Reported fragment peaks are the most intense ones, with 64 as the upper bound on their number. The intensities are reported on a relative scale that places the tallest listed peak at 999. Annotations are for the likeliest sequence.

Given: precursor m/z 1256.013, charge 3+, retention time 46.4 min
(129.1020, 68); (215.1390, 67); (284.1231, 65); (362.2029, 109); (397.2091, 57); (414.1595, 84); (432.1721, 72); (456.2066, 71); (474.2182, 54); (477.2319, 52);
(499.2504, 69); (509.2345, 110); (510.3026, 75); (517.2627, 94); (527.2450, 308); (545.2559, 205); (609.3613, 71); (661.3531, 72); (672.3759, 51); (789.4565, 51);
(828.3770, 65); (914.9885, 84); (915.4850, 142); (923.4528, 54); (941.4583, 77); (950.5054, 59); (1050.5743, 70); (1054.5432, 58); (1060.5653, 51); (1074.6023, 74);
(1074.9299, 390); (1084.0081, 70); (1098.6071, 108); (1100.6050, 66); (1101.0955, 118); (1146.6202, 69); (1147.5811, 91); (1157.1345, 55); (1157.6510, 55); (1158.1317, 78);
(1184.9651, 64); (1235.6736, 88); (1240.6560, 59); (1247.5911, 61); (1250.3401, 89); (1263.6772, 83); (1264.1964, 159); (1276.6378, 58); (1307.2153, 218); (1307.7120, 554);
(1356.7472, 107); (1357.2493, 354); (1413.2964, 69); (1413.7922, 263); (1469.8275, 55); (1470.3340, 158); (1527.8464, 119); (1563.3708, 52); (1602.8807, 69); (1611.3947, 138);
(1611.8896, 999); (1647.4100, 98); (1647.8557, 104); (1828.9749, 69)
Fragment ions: 362.2029 (y4); 477.2319 (y5); 661.3531 (y7); 789.4565 (y8); 1060.5653 (y11); 1147.5811 (y12); 1276.6378 (y13); 1828.9749 (y19); 914.9885 (y19++); 950.5054 (y20++); 1100.6050 (y23++); 1157.1345 (y24++); 1263.6772 (y27++); 1307.2153 (y28++); 1356.7472 (y29++); 1413.2964 (y30++); 1469.8275 (y31++); 1611.3947 (y34++); 215.1390 (b2); 474.2182 (b5); 545.2559 (b6); 828.3770 (b9); 941.4583 (b10); 1054.5432 (b11); 1240.6560 (b13); 129.1020 (y1-H2O); 1602.8807 (y34-NH3++); 456.2066 (b5-H2O); 527.2450 (b6-H2O); 923.4528 (b10-H2O); 517.2627 (a6); 1250.3401 (parent-NH3+++); 284.1231 (int(PAD)); 397.2091 (int(PADL)); 609.3613 (int(PADLLV)); 915.4850 (y19++ isotope); 1307.7120 (y28++ isotope); 1470.3340 (y31++ isotope)
Peptide: LTDGSAPADLLVSGGVITAKAPAGTLLESAAEKALDASGK, probability 90%
Modifications: none; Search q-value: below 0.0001; Protein: Dihydroorotase, multifunctional complex type (Amuc_0111, B2ULR2); Species: Akkermansia muciniphila; Observed mass: 3765.017 Da

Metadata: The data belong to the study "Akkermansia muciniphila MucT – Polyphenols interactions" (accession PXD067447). This sample is of Akkermansia muciniphila ATCC BAA-835 origin. Sample conditions: strain: MucT (ATCC BAA-835); material: cells; medium: basal medium; treatment: vehicle control; time: 21 h. Peptides were produced with trypsin as the protease. Data were collected with HCD fragmentation on Orbitrap Exploris 480.